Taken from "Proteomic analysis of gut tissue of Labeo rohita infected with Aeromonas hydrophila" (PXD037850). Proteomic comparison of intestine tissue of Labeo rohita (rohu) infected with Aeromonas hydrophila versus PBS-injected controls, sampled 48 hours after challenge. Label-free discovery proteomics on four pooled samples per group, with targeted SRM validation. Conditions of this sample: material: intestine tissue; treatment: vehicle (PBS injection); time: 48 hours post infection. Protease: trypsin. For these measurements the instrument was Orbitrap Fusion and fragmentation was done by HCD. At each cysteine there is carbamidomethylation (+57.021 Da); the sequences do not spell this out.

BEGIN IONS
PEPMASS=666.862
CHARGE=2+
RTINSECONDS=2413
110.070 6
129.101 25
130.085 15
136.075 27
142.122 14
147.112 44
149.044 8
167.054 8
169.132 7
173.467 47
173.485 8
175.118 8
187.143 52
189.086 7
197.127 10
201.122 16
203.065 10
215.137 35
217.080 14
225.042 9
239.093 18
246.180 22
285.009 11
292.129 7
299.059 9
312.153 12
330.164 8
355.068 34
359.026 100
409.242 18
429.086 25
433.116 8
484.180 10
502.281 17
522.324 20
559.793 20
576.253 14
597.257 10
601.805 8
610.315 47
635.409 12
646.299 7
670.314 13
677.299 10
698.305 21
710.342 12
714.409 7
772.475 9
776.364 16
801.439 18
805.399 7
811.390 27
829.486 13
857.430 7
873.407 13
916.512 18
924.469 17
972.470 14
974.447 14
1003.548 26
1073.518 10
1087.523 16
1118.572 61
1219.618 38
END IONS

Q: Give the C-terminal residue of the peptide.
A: Lysine (K).

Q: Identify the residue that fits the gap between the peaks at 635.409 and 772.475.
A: The difference is 137.066, which corresponds to histidine (H), residue mass 137.059.

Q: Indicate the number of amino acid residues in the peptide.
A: Its length is 12 residues.

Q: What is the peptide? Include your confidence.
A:
  ITDSSGHILYVK (0.99)

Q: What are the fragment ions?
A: 110.070 -> imm H, 129.101 -> y1-H2O+, 130.085 -> y1-NH3+, 136.075 -> imm Y, 147.112 -> y1+, 187.143 -> a2+, 189.086 -> internal-TD-CO, 197.127 -> b2-H2O+, 203.065 -> internal-DS, 215.137 -> b2+, 217.080 -> internal-TD, 246.180 -> y2+, 312.153 -> b3-H2O+, 330.164 -> b3+, 409.242 -> y3+, 502.281 -> y9++, 522.324 -> y4+, 559.793 -> y10++, 601.805 -> y11-NH3++, 610.315 -> y11++, 635.409 -> y5+, 670.314 -> a7+, 698.305 -> b7+, 772.475 -> y6+, 811.390 -> b8+, 829.486 -> y7+, 916.512 -> y8+, 924.469 -> b9+, 1003.548 -> y9+, 1087.523 -> b10+, 1118.572 -> y10+, 1219.618 -> y11+